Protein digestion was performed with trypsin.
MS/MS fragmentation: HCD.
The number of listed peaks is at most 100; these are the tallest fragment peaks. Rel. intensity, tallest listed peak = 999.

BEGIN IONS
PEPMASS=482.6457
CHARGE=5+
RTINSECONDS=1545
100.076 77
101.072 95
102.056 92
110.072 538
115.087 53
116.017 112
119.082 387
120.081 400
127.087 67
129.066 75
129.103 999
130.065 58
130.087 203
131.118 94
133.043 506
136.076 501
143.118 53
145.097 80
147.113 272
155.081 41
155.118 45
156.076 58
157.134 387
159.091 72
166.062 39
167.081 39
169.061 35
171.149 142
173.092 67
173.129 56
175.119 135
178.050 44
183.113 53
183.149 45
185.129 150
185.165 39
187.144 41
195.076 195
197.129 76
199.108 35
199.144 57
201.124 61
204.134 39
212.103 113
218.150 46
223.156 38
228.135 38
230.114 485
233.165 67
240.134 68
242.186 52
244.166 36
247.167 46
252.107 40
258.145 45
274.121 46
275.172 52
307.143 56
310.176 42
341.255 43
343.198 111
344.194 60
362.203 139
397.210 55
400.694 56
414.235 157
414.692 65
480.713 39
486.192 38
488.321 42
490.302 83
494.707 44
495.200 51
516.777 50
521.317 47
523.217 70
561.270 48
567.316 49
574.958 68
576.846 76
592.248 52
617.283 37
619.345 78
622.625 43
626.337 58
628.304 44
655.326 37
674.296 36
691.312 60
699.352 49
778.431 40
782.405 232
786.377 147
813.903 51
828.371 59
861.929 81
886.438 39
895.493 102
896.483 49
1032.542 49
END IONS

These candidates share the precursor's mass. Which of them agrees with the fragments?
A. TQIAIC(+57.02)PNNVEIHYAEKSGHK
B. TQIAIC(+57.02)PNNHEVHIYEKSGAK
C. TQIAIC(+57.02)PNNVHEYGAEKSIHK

TQIAIC(+57.02)PNNHEVHIYEKSGAK, candidate B. Ion types: b and y; matched: 8 for A, 17 for B and 10 for C.

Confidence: 99%
Peaks accounted for: 147.113 (y(1)); 218.150 (y(2)); 275.172 (y(3)); 362.203 (y(4)); 490.302 (y(5)); 619.345 (y(6)); 310.176 (y(6)^2+); 782.405 (y(7)); 895.493 (y(8)); 1032.542 (y(9)); 516.777 (y(9)^2+); 861.929 (y(15)^2+); 574.958 (y(15)^3+); 628.304 (y(16)^3+); 230.114 (b(2)); 343.198 (b(3)); 414.235 (b(4)); 129.103 (y(1)-18); 130.087 (y(1)-17); 201.124 (y(2)-17); 258.145 (y(3)-17); 344.194 (y(4)-18); 173.092 (y(4)-17^2+); 212.103 (b(2)-18); 397.210 (b(4)-17); 592.248 (int PNNHE); 691.312 (int PNNHEV); 101.072 (imm. Q); 102.056 (imm. E); 110.072 (imm. H); 133.043 (imm. C(cam)); 136.076 (imm. Y)